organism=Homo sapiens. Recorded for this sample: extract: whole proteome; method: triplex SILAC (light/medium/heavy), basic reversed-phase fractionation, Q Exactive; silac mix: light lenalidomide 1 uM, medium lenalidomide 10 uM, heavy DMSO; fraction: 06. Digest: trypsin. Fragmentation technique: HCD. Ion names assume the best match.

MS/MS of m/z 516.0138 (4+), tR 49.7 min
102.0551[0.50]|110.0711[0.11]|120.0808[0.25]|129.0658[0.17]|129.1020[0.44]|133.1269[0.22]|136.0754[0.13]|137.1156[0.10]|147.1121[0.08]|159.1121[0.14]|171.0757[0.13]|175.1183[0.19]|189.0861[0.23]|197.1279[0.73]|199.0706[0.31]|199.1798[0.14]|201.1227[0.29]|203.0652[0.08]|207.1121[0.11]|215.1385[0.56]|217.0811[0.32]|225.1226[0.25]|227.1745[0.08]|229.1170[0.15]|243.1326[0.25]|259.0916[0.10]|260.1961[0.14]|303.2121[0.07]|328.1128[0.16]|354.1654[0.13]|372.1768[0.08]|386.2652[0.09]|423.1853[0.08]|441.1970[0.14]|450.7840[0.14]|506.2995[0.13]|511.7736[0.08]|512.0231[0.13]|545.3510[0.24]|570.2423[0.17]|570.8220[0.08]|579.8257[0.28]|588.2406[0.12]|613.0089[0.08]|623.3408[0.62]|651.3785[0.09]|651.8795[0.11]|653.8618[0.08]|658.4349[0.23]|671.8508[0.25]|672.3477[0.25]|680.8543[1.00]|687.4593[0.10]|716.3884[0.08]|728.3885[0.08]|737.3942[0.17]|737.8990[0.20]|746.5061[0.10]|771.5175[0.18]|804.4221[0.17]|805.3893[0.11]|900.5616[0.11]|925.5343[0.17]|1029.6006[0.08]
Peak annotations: 175.1183 = y1, 303.2121 = y2, 545.3510 = y4, 658.4349 = y5, 771.5175 = y6, 386.2652 = y6 2+, 900.5616 = y7, 450.7840 = y7 2+, 1029.6006 = y8, 579.8257 = y9 2+, 623.3408 = y10 2+, 680.8543 = y11 2+, 737.3942 = y12 2+, 243.1326 = b2, 372.1768 = b3, 588.2406 = b5, 506.2995 = y8-H2O 2+, 570.8220 = y9-H2O 2+, 671.8508 = y11-H2O 2+, 672.3477 = y11-NH3 2+, 728.3885 = y12-H2O 2+, 225.1226 = b2-H2O, 354.1654 = b3-H2O, 441.1970 = b4-H2O, 570.2423 = b5-H2O, 102.0551 = a1, 215.1385 = a2, 189.0861 = internal-ES-CO, 199.0706 = internal-ES-H2O, 199.1798 = internal-LI-CO, 201.1227 = internal-ID-CO, 203.0652 = internal-DS, 217.0811 = internal-ES, 227.1745 = internal-LI, 229.1170 = internal-ID, 259.0916 = internal-EE, 737.8990 = y12 2+ iso1
Putative peptide: EIESEIDSEEELINKKR - very strong
Chemical formula: C86H145N23O35
Calculated mass: 2060.0273 Da
Precursor mass error: -0.6 ppm
Share of listed intensity explained: 66%
Observed mass: 2060.026 Da
Order not fixed by the main ion series: E1-I2, S4-E5, N14-K15